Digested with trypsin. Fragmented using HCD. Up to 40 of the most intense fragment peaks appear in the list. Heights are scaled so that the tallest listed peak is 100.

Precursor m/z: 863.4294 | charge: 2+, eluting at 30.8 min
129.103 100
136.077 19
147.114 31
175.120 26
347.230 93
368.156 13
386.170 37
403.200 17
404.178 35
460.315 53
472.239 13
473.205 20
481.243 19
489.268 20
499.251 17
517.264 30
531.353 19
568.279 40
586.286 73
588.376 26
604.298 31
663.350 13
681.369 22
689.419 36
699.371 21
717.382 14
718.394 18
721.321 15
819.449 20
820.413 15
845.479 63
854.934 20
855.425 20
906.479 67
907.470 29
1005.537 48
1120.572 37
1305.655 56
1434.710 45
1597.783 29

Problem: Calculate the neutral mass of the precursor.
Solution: Mass (neutral) 1724.844 Da, computed as (m/z − 1.00728) × 2.

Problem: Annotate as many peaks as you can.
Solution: 136.077 immonium Y, 175.120 y1, 403.200 b3-H2O, 404.178 b3-NH3, 718.394 y6, 721.321 b6, 819.449 y7, 854.934 parent-NH3 2+, 906.479 y8, 1005.537 y9, 1120.572 y10, 1305.655 y12, 1434.710 y13, 1597.783 y14

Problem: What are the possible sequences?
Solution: KYEGQDVSTGEIIMR (0.99)

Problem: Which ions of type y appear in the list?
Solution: y1, y6, y7, y8, y9, y10, y12, y13 and y14.

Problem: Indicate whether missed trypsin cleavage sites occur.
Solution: After K1; 1 in total.